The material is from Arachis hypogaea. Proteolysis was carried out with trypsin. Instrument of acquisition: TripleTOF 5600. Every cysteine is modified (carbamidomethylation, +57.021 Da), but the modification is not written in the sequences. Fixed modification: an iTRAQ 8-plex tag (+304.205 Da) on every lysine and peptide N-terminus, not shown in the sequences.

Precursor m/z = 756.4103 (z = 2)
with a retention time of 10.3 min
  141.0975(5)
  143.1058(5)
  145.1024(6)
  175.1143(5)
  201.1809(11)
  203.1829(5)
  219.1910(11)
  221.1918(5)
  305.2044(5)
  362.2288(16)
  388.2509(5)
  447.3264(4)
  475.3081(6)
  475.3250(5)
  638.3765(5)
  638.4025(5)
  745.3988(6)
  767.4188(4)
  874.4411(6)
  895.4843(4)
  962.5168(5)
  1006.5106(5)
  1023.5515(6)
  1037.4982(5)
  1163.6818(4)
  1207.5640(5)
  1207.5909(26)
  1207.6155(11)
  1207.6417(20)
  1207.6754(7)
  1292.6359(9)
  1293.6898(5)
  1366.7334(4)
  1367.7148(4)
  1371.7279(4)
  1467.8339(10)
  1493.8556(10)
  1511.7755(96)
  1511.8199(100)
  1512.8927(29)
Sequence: GLYEQQLSNR
P(correct): 90%
Other possibilities: none
Elemental formula: C58[13C]7H106N19[15N]O21
Monoisotopic mass: 1510.8047 Da
Precursor error: +0.9 ppm
Intensity explained: 34%
Cleavages seen: 6 of 9
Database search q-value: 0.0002
Observed mass: 1510.806 Da
Stretches of unproven order: L7-R10
Peak annotations:
| m/z | ion |
|---|---|
| 745.40 | y6 |
| 874.44 | y7 |
| 1037.50 | y8 |
| 362.23 | b1 |
| 475.33 | b2 |
| 638.38 | b3 |
| 767.42 | b4 |
| 895.48 | b5 |
| 1023.55 | b6 |
| 1006.51 | b6-NH3 |
| 447.33 | a2 |
| 1511.82 | prec |